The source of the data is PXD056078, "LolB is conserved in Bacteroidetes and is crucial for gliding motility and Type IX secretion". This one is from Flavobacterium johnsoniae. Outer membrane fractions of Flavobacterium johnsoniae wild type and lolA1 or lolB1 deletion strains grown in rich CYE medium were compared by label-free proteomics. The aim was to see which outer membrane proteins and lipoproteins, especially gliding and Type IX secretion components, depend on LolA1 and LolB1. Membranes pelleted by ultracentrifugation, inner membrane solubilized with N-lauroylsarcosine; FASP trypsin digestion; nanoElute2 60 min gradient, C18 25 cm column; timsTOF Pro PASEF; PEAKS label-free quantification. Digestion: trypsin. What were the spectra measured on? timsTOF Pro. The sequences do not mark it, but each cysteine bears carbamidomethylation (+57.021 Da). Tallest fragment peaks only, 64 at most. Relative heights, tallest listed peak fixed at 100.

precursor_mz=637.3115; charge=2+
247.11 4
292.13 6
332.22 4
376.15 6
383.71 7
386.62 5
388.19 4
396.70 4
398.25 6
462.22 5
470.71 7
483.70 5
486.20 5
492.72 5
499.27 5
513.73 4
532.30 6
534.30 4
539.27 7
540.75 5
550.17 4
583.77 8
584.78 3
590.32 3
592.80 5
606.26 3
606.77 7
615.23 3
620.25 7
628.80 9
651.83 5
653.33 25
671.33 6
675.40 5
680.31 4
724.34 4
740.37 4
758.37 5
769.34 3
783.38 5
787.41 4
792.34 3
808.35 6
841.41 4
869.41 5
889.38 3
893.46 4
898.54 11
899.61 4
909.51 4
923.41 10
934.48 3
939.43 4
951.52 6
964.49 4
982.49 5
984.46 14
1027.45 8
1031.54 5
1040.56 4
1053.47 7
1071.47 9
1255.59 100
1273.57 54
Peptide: no reliable match
Precursor neutral mass: 1272.608 Da